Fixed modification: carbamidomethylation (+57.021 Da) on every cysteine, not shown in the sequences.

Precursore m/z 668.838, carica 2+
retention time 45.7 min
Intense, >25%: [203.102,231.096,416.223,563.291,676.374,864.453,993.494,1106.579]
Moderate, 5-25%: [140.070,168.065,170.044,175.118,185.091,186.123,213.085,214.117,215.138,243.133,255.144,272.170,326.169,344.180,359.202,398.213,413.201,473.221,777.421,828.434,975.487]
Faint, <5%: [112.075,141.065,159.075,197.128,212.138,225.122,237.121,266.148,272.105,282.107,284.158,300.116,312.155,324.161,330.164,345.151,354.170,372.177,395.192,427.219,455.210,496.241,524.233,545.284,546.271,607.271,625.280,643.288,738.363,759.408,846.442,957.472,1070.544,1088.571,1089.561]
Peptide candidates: {"TELESTIFGSPR": "secure, 99%"}
Matched intensity: 85%; Bonds covered: 10 of 11; Protein match: Protein phosphatase 1 regulatory subunit 3C (PPP1R3C, Q9UQK1); Protein's organism: Homo sapiens; Neutral mass: 1335.661 Da; Order not fixed by the main ion series: T1-E2
Interpreted peaks:
m/z 175.118: y1
m/z 272.170: y2
m/z 359.202: y3
m/z 416.223: y4
m/z 563.291: y5
m/z 676.374: y6
m/z 777.421: y7
m/z 864.453: y8
m/z 993.494: y9
m/z 1106.579: y10
m/z 231.096: b2
m/z 344.180: b3
m/z 473.221: b4
m/z 255.144: y2-NH3
m/z 398.213: y4-H2O
m/z 545.284: y5-H2O
m/z 759.408: y7-H2O
m/z 846.442: y8-H2O
m/z 975.487: y9-H2O
m/z 1088.571: y10-H2O
m/z 1089.561: y10-NH3
m/z 213.085: b2-H2O
m/z 326.169: b3-H2O
m/z 455.210: b4-H2O
m/z 643.288: b6-H2O
m/z 203.102: a2
m/z 185.091: int(SP)
m/z 197.128: int(TI-H2O)
m/z 215.138: int(TI)
m/z 225.122: int(EL-H2O)
m/z 243.133: int(EL)
m/z 312.155: int(LES-H2O)
m/z 330.164: int(LES)
m/z 372.177: int(ELE)

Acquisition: Source species: Homo sapiens. Proteins were digested with trypsin. Which fragmentation method? HCD.